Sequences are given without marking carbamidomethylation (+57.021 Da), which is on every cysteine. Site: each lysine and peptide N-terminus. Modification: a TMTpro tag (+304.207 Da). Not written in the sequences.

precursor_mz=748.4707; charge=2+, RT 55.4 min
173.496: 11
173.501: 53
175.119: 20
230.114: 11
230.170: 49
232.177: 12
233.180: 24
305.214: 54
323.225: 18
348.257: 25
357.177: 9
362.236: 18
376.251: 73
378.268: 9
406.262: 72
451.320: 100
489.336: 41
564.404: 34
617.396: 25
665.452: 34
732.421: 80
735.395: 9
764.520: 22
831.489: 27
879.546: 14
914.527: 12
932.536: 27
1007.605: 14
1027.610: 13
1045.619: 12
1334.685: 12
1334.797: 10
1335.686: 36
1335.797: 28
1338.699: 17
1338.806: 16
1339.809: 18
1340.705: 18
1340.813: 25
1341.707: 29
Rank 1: AIQDVTIK
Assignment confidence: firm
Mods: only the fixed ones
Calculated monoisotopic mass: 1494.9267 Da
Mass error: +0.1 ppm
Matched intensity: 54%
Bonds covered: 7 of 7
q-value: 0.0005
Precursor neutral mass: 1494.927 Da
What each peak is:
  305.214 cleaved tag
  348.257 a1+
  357.177 internal IQD
  376.251 b1+
  451.320 y1+
  489.336 b2+
  564.404 y2+
  617.396 b3+
  665.452 y3+
  732.421 b4+
  764.520 y4+
  831.489 b5+
  879.546 y5+
  914.527 b6-H2O+
  932.536 b6+
  1007.605 y6+
  1027.610 b7-H2O+
  1045.619 b7+

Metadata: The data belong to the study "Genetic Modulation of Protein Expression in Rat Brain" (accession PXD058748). Sample: Rattus norvegicus. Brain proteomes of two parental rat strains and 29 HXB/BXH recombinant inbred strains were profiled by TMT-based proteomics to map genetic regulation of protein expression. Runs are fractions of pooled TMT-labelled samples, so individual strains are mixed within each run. Experimental condition: material: whole brain. Digestion protease: trypsin. Precursors were fragmented using HCD; instrument: Orbitrap Fusion.